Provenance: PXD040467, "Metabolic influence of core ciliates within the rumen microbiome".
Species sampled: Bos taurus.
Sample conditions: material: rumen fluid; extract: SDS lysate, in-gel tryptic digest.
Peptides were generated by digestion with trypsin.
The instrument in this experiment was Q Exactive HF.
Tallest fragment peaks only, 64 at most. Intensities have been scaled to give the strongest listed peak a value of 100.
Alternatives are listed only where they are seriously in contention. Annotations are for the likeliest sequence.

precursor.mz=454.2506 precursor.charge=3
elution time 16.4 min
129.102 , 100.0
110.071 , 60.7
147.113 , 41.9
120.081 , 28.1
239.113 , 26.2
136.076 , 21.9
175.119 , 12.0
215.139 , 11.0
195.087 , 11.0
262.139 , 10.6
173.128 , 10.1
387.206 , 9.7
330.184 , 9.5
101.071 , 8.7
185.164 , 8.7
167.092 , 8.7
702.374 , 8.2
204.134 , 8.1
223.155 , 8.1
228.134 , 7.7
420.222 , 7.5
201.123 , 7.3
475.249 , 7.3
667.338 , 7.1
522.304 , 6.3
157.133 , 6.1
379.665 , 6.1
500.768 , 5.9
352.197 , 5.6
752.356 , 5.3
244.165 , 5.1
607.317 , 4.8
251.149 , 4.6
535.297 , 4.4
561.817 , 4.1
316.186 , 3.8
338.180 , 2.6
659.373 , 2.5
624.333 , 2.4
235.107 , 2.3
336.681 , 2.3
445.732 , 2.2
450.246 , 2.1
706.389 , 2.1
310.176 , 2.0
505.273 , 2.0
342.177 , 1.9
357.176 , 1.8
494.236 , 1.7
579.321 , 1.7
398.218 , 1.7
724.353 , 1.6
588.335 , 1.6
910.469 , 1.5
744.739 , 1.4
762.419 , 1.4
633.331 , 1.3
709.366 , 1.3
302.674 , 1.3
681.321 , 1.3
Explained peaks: 147.113: y1 +K | 262.139: y2 +D | 475.249: y4 +NV | 588.335: y5 +I | 702.374: y6 +N | 420.222: y7++ +H | 910.469: y8 +A | 505.273: y9++ +V | 561.817: y10++ +L | 239.113: b2 +TH | 352.197: b3 +L | 522.304: b5 +VA | 330.184: b6++ +H | 387.206: b7++ +N | 500.768: b9++ +IN | 129.102: y1-H2O | 342.177: int NIN | 110.071: imm H
Hits:
1. THLVAHNINVDK, 0.99
PTMs: none
Molecular formula: C59H97N19O18
Monoisotopic mass: 1359.7259 Da
Mass error: +3.0 ppm
Intensity explained: 57%
Backbone bonds with an ion: 10 of 11
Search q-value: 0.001